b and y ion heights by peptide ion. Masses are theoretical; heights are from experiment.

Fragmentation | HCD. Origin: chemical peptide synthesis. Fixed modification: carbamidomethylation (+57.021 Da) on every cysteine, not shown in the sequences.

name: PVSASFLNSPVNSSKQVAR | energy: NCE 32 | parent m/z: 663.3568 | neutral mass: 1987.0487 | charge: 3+
m/z (Th),Abundance,ion
175.119,17,y1
197.128,73,b2
246.156,14,y2
284.160,39,b3
344.709,1,y6 2+
345.224,11,y3
355.198,12,b4
388.225,5,y7 2+
442.230,9,b5
445.246,12,y8 2+
473.283,20,y4
494.780,3,y9 2+
543.307,58,y10 2+
586.823,35,y11 2+
589.298,13,b6
601.378,11,y5
643.844,35,y12 2+
688.410,23,y6
700.386,36,y13 2+
702.382,8,b7
773.920,21,y14 2+
775.442,32,y7
816.425,5,b8
817.436,34,y15 2+
822.423,2,b16 2+
852.955,14,y16 2+
889.485,61,y8
896.471,64,y17 2+
903.457,6,b9
946.005,14,y18 2+
988.553,16,y9
1000.510,1,b10
1085.606,100,y10
1172.638,41,y11
1286.681,41,y12
1399.765,12,y13
1546.834,2,y14
//

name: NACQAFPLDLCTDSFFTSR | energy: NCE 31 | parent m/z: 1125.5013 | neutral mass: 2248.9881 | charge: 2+
m/z (Th),Abundance,ion
175.119,7,y1
186.087,11,b2
262.151,8,y2
346.118,32,b3
363.199,12,y3
474.177,18,b4
510.267,12,y4
545.214,65,b5
657.336,5,y5
692.282,22,b6
744.367,37,y6
779.864,9,y13 2+
853.398,9,y14 2+
859.394,6,y7
960.442,11,y8
1120.473,22,y9
1233.557,30,y10
1348.584,18,y11
1461.668,5,y12
1558.721,100,y13
1705.789,12,y14
1776.826,4,y15
//

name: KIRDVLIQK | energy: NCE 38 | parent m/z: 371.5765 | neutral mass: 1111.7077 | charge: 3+
m/z (Th),Abundance,ion
147.113,77,y1
257.161,100,b4 2+
275.171,29,y2
306.695,19,b5 2+
363.237,13,b6 2+
388.255,19,y3
398.287,13,b3
513.314,64,b4
612.383,52,b5
725.467,74,b6
//

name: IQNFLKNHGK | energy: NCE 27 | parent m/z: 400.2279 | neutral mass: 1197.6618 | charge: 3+
m/z (Th),Abundance,ion
147.113,8,y1
204.134,22,y2
242.150,15,b2
292.169,2,y5 2+
341.193,12,y3
348.711,5,y6 2+
356.193,5,b3
422.245,18,y7 2+
455.236,22,y4
479.267,70,y8 2+
503.261,5,b4
543.296,100,y9 2+
583.331,30,y5
696.415,22,y6
843.484,12,y7
//

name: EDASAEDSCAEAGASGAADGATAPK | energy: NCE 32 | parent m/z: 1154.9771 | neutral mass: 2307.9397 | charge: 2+
m/z (Th),Abundance,ion
147.113,5,y1
244.166,82,y2
245.077,10,b2
315.203,29,y3
316.114,23,b3
403.146,26,b4
416.250,25,y4
474.183,18,b5
487.287,9,y5
544.309,73,y6
603.226,13,b6
659.336,24,y7
718.253,13,b7
730.373,28,y8
801.410,11,y9
805.285,7,b8
858.432,37,y10
945.464,65,y11
965.315,4,b9
1016.501,28,y12
1036.352,8,b10
1073.522,100,y13
1144.559,76,y14
1165.395,6,b11
1236.432,7,b12
1273.602,44,y15
1344.639,38,y16
1451.523,3,b15
1504.670,20,y17
1591.702,25,y18
1706.729,18,y19
1835.771,5,y20
1906.808,3,y21
//

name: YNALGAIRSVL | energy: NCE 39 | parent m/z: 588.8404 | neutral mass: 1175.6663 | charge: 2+
m/z (Th),Abundance,ion
132.102,2,y1
278.114,92,b2
349.151,34,b3
474.303,9,y4
587.388,10,y5
658.425,11,y6
715.446,100,y7
828.530,39,y8
899.567,41,y9
1013.610,9,y10
//

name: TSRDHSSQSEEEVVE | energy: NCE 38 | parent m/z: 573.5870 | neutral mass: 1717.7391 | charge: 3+
m/z (Th),Abundance,ion
148.060,100,y1
189.087,7,b2
247.129,37,y2
345.188,5,b3
386.173,5,b7 2+
450.202,24,b8 2+
460.215,6,b4
493.718,25,b9 2+
558.239,46,b10 2+
597.274,12,b5
622.761,90,b11 2+
684.306,13,b6
687.282,76,b12 2+
687.786,51,y12 2+
736.816,6,b13 2+
771.338,8,b7
899.397,19,b8
986.429,7,b9
1115.471,7,b10
1244.514,3,b11
1373.556,8,b12
1374.566,4,y12
//

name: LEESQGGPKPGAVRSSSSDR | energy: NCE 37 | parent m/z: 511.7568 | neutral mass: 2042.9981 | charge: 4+
m/z (Th),Abundance,ion
175.119,39,y1
243.134,22,b2
372.177,2,b3
373.523,1,y11 3+
397.691,1,y7 2+
447.225,1,y8 2+
448.572,2,y13 3+
464.210,2,y4
467.580,7,y14 3+
482.744,2,y9 2+
486.587,28,y15 3+
511.255,11,y10 2+
512.259,8,b10 2+
529.273,13,y16 3+
558.284,42,y17 3+
559.781,96,y11 2+
601.298,30,y18 3+
623.829,9,y12 2+
644.312,18,y19 3+
672.355,40,y13 2+
700.866,36,y14 2+
729.376,100,y15 2+
793.406,11,y16 2+
836.922,12,y17 2+
//

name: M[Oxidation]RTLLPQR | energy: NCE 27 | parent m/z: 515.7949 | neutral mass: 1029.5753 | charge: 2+
m/z (Th),Abundance,ion
175.119,100,y1
304.144,10,b2
364.710,8,b6 2+
400.230,59,y3
513.314,23,y4
518.276,10,b4
626.398,19,y5
631.360,89,b5
727.446,42,y6
856.471,43,b7
//

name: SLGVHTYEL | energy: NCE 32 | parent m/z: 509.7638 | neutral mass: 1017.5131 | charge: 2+
m/z (Th),Abundance,ion
132.102,100,y1
201.123,53,b2
258.145,12,b3
261.145,6,y2
494.272,21,b5
595.320,25,b6
662.314,27,y5
758.383,23,b7
761.383,3,y6
818.404,64,y7
887.426,48,b8
931.488,5,y8
//

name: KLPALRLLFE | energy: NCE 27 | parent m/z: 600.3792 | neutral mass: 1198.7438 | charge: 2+
m/z (Th),Abundance,ion
148.060,5,y1
242.186,43,b2
295.129,11,y2
453.318,4,b8 2+
479.790,100,y8 2+
526.853,6,b9 2+
536.332,10,y9 2+
677.398,1,y5
790.482,2,y6
861.519,4,y7
905.629,2,b8
958.572,94,y8
1071.656,8,y9
//

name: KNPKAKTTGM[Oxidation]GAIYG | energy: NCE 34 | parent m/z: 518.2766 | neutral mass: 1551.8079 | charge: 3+
m/z (Th),Abundance,ion
239.103,100,y2
243.145,23,b2
340.198,2,b3
352.187,2,y3
468.293,4,b4
480.245,4,y5
537.292,8,b10 2+
539.330,5,b5
565.803,19,b11 2+
601.322,76,b12 2+
657.864,49,b13 2+
667.425,2,b6
768.473,1,b7
869.520,2,b8
1073.577,13,b10
1201.636,1,b12
//